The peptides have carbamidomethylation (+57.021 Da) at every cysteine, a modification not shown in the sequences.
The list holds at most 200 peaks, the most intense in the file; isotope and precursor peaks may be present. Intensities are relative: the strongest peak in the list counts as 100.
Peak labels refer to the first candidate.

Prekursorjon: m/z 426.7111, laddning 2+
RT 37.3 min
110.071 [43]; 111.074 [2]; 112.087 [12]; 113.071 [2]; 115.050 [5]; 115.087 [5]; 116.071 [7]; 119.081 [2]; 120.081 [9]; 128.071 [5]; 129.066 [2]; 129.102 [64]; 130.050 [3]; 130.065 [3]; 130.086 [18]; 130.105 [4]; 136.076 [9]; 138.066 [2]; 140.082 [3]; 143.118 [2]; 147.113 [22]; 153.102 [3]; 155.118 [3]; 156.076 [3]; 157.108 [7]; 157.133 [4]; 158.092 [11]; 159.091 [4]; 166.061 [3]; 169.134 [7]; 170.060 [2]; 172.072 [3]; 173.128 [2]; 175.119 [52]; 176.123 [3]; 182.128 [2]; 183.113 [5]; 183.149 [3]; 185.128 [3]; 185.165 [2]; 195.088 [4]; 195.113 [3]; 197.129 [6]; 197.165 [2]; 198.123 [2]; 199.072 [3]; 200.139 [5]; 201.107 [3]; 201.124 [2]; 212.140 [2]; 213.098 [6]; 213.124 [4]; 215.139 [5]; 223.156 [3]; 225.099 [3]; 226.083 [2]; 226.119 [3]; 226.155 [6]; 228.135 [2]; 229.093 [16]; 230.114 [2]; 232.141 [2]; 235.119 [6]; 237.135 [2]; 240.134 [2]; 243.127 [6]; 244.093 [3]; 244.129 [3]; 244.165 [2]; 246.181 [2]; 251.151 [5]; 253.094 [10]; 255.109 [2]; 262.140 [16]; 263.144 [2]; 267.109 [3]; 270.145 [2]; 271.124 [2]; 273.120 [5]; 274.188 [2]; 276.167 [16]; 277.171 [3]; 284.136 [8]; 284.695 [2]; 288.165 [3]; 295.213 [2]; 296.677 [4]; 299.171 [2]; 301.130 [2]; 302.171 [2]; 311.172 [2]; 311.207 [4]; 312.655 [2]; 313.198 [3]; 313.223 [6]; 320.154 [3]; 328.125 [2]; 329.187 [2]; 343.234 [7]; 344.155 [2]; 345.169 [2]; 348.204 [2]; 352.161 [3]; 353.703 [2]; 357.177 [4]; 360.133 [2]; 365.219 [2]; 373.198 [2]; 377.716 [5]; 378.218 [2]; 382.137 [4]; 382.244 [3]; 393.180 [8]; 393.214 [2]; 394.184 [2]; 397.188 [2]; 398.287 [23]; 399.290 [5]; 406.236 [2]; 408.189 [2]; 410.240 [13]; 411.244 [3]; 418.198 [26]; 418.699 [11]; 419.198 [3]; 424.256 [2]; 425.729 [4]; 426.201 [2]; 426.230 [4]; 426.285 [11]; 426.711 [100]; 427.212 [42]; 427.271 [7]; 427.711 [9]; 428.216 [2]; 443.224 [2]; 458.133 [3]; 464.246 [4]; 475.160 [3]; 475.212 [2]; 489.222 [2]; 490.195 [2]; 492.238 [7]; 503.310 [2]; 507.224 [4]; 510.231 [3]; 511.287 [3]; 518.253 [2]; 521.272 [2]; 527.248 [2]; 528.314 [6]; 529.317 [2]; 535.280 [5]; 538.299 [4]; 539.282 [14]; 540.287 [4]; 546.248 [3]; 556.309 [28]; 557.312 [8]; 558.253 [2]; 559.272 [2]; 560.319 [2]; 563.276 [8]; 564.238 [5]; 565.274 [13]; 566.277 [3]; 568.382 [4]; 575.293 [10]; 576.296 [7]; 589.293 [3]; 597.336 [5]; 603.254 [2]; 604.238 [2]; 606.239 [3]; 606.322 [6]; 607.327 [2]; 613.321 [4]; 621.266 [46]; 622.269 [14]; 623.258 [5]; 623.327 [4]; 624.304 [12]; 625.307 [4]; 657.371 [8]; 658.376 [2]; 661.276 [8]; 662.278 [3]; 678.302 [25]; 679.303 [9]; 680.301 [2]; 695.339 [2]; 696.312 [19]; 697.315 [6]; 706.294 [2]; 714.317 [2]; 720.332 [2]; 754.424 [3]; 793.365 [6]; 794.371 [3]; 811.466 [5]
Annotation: y1 at 175.119, y5 at 565.274, y6 at 696.312, b3 at 345.169, b4 at 492.238, b5 at 563.276, b6 at 678.302, y1-H2O at 157.108, y1-NH3 at 158.092, y2-NH3 at 273.120, y3-NH3 at 344.155, b2-NH3 at 271.124, b4-NH3 at 475.212, b5-NH3 at 546.248, b6-NH3 at 661.276, a4 at 464.246, a5 at 535.280, prec-NH3 2+ at 418.198, prec 2+ at 426.711, imm. R-NH3 at 112.087, imm. F at 120.081, y1 M+1 at 176.123, prec-NH3 2+ M+1 at 418.699, prec-NH3 2+ M+2 at 419.198, prec 2+ M+1 at 427.212, prec 2+ M+2 at 427.711, prec 2+ M+3 at 428.216, y5 M+1 at 566.277, b6-NH3 M+1 at 662.278, b6 M+1 at 679.303, b6 M+2 at 680.301, y6 M+1 at 697.315
Plausible peptides:
#1 RMGFADR (confidence 98%)
Elemental formula: C35H57N13O10S | Matched intensity: 32% | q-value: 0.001 | Order not fixed by the main ion series: none

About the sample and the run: Digestion enzyme: trypsin. MS instrument: Orbitrap Exploris 480 | fragmentation: HCD.